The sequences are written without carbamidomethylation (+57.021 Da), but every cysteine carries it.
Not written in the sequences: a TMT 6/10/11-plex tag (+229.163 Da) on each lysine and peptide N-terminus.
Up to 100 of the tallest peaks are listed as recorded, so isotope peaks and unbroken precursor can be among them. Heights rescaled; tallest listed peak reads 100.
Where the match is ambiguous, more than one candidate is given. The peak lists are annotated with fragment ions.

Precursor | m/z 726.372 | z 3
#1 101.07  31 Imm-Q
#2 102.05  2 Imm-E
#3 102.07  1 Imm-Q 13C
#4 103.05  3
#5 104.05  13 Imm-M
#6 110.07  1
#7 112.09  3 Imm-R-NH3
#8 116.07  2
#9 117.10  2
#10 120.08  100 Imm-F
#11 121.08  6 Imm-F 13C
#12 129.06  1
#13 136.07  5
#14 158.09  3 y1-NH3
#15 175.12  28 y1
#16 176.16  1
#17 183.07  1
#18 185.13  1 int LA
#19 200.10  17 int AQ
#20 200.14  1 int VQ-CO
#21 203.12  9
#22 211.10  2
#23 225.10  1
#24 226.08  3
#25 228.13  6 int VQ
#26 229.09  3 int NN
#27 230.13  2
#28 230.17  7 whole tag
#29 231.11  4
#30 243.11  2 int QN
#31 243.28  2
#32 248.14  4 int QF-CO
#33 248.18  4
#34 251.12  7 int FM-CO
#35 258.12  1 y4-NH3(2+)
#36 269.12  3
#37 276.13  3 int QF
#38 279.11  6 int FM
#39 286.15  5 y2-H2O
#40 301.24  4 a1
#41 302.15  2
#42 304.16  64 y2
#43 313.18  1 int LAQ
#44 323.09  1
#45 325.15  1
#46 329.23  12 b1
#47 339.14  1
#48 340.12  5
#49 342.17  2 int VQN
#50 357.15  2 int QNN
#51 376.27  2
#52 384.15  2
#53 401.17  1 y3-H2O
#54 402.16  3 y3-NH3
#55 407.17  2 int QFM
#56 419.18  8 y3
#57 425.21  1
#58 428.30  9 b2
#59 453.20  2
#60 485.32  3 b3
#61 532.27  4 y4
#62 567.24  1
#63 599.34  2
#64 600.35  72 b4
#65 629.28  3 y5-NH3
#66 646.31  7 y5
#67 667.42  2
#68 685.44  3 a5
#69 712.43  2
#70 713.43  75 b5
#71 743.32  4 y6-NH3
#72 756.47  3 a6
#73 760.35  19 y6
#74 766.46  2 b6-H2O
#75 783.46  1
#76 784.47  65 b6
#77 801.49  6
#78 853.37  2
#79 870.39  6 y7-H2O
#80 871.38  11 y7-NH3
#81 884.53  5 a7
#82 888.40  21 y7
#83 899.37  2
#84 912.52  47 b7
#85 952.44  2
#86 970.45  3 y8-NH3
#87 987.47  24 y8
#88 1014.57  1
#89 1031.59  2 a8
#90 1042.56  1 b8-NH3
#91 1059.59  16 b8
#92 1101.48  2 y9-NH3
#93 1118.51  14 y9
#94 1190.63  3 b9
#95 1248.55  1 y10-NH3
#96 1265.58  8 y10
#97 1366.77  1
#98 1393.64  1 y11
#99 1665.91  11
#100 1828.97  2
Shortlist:
#1 VVGDLAQFMVQNNLDER: 99%
Mods: only the fixed ones; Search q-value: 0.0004; Observed mass: 2176.094 Da; Residues whose order the peaks leave open: none

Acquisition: organism=Nematostella vectensis. The sample: material: decellularized mesoglea (extracellular matrix). The enzyme used for digestion was trypsin. Tandem mass spectra were obtained on Q Exactive.